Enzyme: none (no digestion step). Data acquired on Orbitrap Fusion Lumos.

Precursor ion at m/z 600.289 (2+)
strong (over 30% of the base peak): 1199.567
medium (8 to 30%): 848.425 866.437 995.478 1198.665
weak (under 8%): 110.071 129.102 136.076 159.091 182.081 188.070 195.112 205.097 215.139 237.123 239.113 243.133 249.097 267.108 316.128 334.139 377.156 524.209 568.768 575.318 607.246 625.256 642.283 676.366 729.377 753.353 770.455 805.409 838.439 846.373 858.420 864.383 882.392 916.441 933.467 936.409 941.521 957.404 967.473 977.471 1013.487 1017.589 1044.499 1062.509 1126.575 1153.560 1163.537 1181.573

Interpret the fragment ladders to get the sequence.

Converting the precursor at m/z 600.289 (2+) to neutral mass gives 1198.563 Da.

Series: y; read from: C-terminus; start: water plus a proton (19.018):
y1 205.097: +186.079 = W
y2 334.139: +129.042 = E
y4 575.318: +241.179 = tentatively K + L/I, order unknown
y5 676.366: +101.048 = T
y6 805.409: +129.043 = E
y7 933.467: +128.058 = Q
y8 1062.509: +129.042 = E
The gap from the last y ion to the whole peptide (MH+) is 137.06, which corresponds to H

b fragments, read from the N-terminus, starting with one proton (1.007):
b2 267.108: +266.101 = tentatively E + H, order unknown
b4 524.209: +257.101 = tentatively A + W, or E + Q, order unknown
b5 625.256: +101.047 = T
b6 753.353: +128.097 = K
b7 866.437: +113.084 = L/I
b8 995.478: +129.041 = E
Spacing between the final b ion and MH+ minus water: 186.08 = W

So the match is HEQETKLEW, and its mass works out to 1198.562 Da. The mass differences alone cannot distinguish L from I.

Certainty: 0.99
Fragment matches:
mz,ion
205.097,y1
334.139,y2
575.318,y4
676.366,y5
805.409,y6
933.467,y7
1062.509,y8
267.108,b2
524.209,b4
625.256,b5
753.353,b6
866.437,b7
995.478,b8
316.128,y2-H2O
916.441,y7-NH3
1044.499,y8-H2O
249.097,b2-H2O
377.156,b3-H2O
607.246,b5-H2O
848.425,b7-H2O
977.471,b8-H2O
239.113,a2
838.439,a7
1199.567,p
110.071,imm H
159.091,imm W